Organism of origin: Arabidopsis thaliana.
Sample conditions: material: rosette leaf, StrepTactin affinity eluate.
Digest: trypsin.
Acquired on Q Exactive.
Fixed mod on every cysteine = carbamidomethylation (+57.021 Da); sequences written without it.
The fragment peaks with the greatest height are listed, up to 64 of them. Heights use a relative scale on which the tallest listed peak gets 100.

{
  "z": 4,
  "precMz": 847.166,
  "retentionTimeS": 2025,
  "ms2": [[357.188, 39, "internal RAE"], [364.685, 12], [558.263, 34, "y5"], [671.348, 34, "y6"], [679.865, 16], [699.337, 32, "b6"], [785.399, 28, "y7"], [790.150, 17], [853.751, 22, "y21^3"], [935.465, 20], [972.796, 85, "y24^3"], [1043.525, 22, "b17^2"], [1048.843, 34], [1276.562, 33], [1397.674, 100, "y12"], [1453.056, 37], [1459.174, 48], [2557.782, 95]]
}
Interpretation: IENINDQYWTLRAEEIPEEEKNIGPNDR, fairly high, 90%
Modified residues: none
Chemical formula: C146H225N41O52
Matched intensity: 56%
Cleavages seen: 8 of 27
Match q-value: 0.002
Observed mass: 3384.635 Da
Order taken from the database: I1-I4, N5-D6, Y8-I16, E18-K21, G24-R28